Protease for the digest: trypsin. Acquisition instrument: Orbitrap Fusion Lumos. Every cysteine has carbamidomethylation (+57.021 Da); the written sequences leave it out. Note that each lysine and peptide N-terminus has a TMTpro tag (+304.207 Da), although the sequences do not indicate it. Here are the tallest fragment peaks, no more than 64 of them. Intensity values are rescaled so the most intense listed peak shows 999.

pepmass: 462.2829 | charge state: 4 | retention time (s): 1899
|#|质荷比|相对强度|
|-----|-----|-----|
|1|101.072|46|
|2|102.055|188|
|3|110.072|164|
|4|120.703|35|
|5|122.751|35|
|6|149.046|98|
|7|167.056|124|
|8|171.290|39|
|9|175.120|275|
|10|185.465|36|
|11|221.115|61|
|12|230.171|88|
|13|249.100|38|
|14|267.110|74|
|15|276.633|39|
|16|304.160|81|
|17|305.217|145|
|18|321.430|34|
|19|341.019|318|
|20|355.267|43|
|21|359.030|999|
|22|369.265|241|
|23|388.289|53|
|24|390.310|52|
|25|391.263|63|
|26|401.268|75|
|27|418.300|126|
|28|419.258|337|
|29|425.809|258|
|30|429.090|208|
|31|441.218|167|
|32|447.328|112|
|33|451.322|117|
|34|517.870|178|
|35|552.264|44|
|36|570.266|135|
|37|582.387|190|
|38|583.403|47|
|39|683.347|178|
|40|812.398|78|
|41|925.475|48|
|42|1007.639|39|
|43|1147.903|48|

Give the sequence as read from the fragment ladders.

The precursor appears at m/z 462.2829 with charge 4+; its neutral mass is 1845.102 Da.

y series from the C-terminal end, starting value H2O + H+ (19.018):
y1 175.120: +156.102 = R
y2 304.160: +129.040 = E
y3 441.218: +137.058 = H
y4 570.266: +129.048 = E
y5 683.347: +113.081 = L/I
y6 812.398: +129.051 = E
y7 925.475: +113.077 = L/I
What is left from the last y ion to MH+: 920.63 = a gap that this step does not resolve

Partial sequence: <920.63>LELEHER. Any L could be I.

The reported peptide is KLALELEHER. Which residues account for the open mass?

The gap of 920.63 is [TMTpro]-K[TMTpro]LA, calculated 920.630.
Peptide mass: 1845.097 Da (calculated).

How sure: 0.99
Fragment matches:
- Imm-E, 102.06
- Imm-H, 110.07
- y1, 175.12
- y3^2, 221.12
- y4-H2O^2, 276.63
- y2, 304.16
- cleaved tag, 305.22
- b1^2, 369.27
- b2^2, 425.81
- y3, 441.22
- b4^2, 517.87
- y4, 570.27
- b5^2, 582.39
- y5, 683.35
- y6, 812.40
- y7, 925.48